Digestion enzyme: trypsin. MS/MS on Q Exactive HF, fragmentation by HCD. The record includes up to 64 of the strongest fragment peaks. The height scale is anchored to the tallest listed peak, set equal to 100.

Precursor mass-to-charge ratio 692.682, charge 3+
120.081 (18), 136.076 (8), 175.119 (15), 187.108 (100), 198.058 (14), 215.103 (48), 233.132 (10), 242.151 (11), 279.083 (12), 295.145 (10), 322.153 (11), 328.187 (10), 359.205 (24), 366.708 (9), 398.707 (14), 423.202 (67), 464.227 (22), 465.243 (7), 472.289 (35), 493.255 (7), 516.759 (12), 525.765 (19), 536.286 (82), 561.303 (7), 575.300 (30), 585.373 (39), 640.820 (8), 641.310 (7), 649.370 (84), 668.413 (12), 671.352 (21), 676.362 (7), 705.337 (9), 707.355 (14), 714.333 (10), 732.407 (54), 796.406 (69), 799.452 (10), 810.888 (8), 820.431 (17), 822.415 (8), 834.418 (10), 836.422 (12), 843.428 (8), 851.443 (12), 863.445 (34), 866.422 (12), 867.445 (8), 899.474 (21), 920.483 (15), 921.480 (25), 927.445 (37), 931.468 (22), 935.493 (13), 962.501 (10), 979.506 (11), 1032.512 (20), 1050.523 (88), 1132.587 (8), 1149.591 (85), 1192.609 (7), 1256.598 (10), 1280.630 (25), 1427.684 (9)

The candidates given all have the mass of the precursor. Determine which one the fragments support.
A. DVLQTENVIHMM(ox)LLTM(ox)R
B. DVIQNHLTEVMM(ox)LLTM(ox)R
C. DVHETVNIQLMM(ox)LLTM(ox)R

Best fit: B
The b and y ions that match come to 19 for A, 22 for B and 17 for C.

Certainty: near certain
Fragment annotation: 175.12: y1 | 322.15: y2 | 423.20: y3 | 536.29: y4 | 649.37: y5 | 796.41: y6 | 398.71: y6++ | 927.45: y7 | 464.23: y7++ | 1256.60: y10 | 931.47: y15++ | 215.10: b2 | 328.19: b3 | 820.43: b7 | 921.48: b8 | 1050.52: b9 | 525.77: b9++ | 1149.59: b10 | 575.30: b10++ | 1280.63: b11 | 640.82: b11++ | 714.33: b12++ | 359.21: y3-CH4SO | 472.29: y4-CH4SO | 585.37: y5-CH4SO | 732.41: y6-CH4SO | 366.71: y6-CH4SO++ | 863.45: y7-CH4SO | 1192.61: y10-CH4SO | 866.42: y14-NH3++ | 899.47: y15-CH4SO++ | 1032.51: b9-H2O | 516.76: b9-H2O++ | 705.34: b12-H2O++ | 187.11: a2 | 671.35: p-CH4SO+++ | 242.15: internal IQ | 279.08: internal MM(ox) | 493.26: internal IQNH